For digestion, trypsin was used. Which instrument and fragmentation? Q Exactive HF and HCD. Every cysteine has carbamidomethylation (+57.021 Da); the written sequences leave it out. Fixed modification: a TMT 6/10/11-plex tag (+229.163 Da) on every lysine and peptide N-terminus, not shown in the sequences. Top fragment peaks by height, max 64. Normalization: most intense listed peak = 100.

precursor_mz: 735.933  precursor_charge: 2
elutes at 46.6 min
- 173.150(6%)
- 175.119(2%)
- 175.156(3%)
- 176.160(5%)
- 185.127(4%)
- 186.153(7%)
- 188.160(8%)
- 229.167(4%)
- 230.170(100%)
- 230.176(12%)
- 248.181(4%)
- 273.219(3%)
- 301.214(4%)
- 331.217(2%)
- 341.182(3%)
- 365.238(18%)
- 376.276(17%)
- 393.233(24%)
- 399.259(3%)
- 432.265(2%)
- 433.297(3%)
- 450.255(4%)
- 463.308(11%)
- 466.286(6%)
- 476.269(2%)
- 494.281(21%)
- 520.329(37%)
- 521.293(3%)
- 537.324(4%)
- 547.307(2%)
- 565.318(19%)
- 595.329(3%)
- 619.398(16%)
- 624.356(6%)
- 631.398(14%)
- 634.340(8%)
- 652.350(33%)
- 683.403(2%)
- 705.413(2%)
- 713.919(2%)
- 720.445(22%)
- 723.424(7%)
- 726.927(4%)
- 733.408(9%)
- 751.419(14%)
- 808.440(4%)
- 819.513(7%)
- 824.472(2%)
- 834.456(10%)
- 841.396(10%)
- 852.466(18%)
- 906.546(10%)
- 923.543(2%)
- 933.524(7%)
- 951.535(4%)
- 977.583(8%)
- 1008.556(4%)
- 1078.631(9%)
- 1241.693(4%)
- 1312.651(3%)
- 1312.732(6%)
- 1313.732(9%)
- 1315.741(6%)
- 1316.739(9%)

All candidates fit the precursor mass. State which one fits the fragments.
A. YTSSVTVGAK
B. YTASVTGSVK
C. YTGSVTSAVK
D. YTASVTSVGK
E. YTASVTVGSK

Choice E, YTASVTVGSK.

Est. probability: 99%
Peaks accounted for: 376.276 [y1], 463.308 [y2], 520.329 [y3], 619.398 [y4], 720.445 [y5], 819.513 [y6], 906.546 [y7], 977.583 [y8], 1078.631 [y9], 393.233 [b1], 494.281 [b2], 565.318 [b3], 652.350 [b4], 751.419 [b5], 852.466 [b6], 951.535 [b7], 1008.556 [b8], 476.269 [b2-H2O], 547.307 [b3-H2O], 634.340 [b4-H2O], 733.408 [b5-H2O], 834.456 [b6-H2O], 933.524 [b7-H2O], 365.238 [a1], 466.286 [a2], 537.324 [a3], 624.356 [a4], 723.424 [a5], 824.472 [a6], 923.543 [a7], 726.927 [parent-H2O 2+], 230.170 [cleaved tag]